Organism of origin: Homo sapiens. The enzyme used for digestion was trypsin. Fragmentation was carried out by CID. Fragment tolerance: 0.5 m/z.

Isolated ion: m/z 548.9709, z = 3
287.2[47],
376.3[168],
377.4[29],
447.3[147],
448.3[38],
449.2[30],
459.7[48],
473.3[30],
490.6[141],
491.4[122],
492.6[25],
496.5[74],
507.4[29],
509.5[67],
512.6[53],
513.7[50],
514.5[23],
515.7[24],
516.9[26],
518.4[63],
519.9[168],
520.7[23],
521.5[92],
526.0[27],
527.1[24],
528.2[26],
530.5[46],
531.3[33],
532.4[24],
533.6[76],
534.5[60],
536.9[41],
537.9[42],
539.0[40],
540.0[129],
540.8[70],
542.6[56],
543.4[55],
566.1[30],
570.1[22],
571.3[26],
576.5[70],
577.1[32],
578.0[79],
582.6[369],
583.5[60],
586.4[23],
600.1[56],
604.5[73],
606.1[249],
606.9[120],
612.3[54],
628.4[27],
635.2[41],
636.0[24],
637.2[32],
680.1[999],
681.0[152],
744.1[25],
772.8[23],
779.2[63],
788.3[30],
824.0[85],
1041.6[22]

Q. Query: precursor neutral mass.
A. It is 1643.891 Da, since (m/z − 1.00728) × 3 gives that value.

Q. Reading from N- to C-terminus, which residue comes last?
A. Lysine, i.e. K.

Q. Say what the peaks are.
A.
ion	m/z
b(3)	287.2
y(1)	376.3
y(1) M+1	377.4
y(2)-18	473.3
y(10)-18^3	490.6
b(9)^2	521.5
y(7)^2	566.1
y(3)-18	586.4
y(3)	604.5
b(6)	628.4
y(9)^2	680.1
y(10)^2	744.1
b(9)	1041.6

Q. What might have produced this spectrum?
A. TGQPMIHIYLDK(+229.16) 99%